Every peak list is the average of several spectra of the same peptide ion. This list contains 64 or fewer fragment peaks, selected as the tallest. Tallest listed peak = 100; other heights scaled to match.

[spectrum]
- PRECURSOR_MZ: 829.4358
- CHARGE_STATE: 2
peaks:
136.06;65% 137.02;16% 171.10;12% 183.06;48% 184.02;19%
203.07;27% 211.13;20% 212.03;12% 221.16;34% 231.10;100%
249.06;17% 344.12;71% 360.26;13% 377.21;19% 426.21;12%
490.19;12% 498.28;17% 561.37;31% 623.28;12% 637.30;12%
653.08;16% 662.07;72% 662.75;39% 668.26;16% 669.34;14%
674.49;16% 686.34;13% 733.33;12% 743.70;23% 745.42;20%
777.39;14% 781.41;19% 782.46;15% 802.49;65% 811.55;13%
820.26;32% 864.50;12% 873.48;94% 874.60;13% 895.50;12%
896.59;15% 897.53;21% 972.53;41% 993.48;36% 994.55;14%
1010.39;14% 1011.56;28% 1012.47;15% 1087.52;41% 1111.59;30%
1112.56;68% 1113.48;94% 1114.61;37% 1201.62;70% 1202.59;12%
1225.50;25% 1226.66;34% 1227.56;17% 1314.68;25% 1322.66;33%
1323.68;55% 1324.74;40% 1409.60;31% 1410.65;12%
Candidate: TELLNDVAGALALDDK, 99%
PTMs: none; Formula: C71H120N18O27; Monoisotopic mass: 1656.8570 Da; Explained intensity: 38%; Cleavages seen: 12 of 15; Protein match: Vitamin B12 import ATP-binding protein BtuD (btuD, P06611); Protein positions: 104-119; Taxon: Escherichia coli; Stretches of unproven order: T1-E2, D14-K16
Fragment assignments: a(2)+ = 203.07, b(2)+ = 231.10, b(3)+ = 344.12, y(3)+ = 377.21, y(4)+ = 490.19, y(5)+ = 561.37, b(6)-H2O+ = 668.26, y(6)+ = 674.49, b(6)+ = 686.34, y(7)+ = 745.42, y(8)+ = 802.49, prec-H2O++ = 820.26, y(9)+ = 873.48, y(9)+ isotope = 874.60, b(9)-H2O+ = 895.50, y(10)+ = 972.53, y(11)+ = 1087.52, y(12)+ = 1201.62, y(12)+ isotope = 1202.59, y(13)+ = 1314.68

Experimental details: Sample organism: Escherichia coli. Fragmentation used: HCD. Fragment tolerance: 0.5 m/z.